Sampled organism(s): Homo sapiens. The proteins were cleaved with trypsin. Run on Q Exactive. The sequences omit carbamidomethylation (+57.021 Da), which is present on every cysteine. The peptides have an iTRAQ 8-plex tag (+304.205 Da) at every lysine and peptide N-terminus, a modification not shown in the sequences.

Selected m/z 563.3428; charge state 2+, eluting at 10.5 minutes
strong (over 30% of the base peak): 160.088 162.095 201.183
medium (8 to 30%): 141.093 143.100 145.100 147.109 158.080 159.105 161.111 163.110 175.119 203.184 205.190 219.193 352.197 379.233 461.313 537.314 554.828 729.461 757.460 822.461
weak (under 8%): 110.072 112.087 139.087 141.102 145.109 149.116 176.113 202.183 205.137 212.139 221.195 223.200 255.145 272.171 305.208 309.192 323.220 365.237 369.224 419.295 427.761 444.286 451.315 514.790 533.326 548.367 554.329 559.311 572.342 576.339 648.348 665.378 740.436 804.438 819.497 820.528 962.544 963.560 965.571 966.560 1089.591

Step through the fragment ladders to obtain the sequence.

For precursor m/z 563.3428 and charge 2+: neutral mass 1124.671 Da.

y ions read from the C-terminal end; the starting point is water plus a proton (19.018):
y1 175.119: +156.101 = R
y2 272.171: +97.052 = P
y3 369.224: +97.053 = P
y5 537.314: +168.090 = a gap that fits A + P (order open)
y6 665.378: +128.064 = Q
Intact peptide (MH+) less the final y ion: 460.30 = R with the terminal +304.21

b series | from N-terminus | start H+ (1.007):
b1 461.313: +460.306 = R with the terminal +304.21
b(n) 757.460: +296.147 = residues left unassigned
From the final b ion to the whole peptide (MH+ minus water): 350.21 = residues left unassigned

Reading, N- to C-terminus: RQ<gap 168.090>PPR (unresolved stretches are given as masses).

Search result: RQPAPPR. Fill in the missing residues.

168.090: PA, 168.090 by calculation
Its calculated mass is 1124.672 Da, and the precursor gives 1124.671.

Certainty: secure, 99%
Annotation:
  112.087 immonium R-17
  175.119 y1
  255.145 y2-17
  272.171 y2
  352.197 y3-17
  369.224 y3
  379.233 b4^2
  427.761 b5^2
  461.313 b1
  537.314 y5
  554.828 parent-17^2
  572.342 b2-17
  648.348 y6-17
  665.378 y6
  740.436 b4-17
  757.460 b4